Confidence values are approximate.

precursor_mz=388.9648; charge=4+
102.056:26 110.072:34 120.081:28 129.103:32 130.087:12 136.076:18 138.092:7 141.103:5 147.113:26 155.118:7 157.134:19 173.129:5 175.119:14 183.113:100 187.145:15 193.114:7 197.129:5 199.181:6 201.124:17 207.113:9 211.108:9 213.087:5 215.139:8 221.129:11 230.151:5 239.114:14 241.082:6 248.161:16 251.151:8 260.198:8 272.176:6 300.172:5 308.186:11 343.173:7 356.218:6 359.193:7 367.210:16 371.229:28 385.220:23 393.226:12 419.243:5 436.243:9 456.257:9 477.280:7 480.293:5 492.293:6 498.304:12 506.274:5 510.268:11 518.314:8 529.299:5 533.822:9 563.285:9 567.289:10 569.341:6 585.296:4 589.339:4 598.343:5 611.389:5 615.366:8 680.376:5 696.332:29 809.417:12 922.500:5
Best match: EVEELRADLIHTK (0.99)
Modifications: none; Molecular formula: C67H113N19O23; Calculated monoisotopic mass: 1551.8257 Da; Intensity explained: 38%; Cleavages seen: 8 of 12; Protein match: Major antigen-like (LOC116302485, A0A6P8ILG1); Observed mass: 1551.830 Da; Residues the ladder does not order: E1-E3, R6-D8
Assigned peaks: 102.056 -> a1 | 110.072 -> imm. H | 129.103 -> y1-H2O | 130.087 -> y1-NH3 | 147.113 -> y1 | 193.114 -> y3²⁺ | 201.124 -> a2 | 211.108 -> b2-H2O | 230.151 -> y2-H2O | 248.161 -> y2 | 343.173 -> internal RAD | 356.218 -> y9³⁺ | 367.210 -> y3-H2O | 385.220 -> y3 | 456.257 -> internal LRAD | 477.280 -> y8²⁺ | 480.293 -> y4-H2O | 498.304 -> y4 | 533.822 -> y9²⁺ | 589.339 -> y10-H2O²⁺ | 598.343 -> y10²⁺ | 611.389 -> y5 | 809.417 -> b7-H2O

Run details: Organism of origin: Actinia fragacea. Sample conditions: extract: SDT buffer protein extract, trypsin digest. The peptides come from proteins digested with trypsin. Acquired on Q Exactive HF with HCD.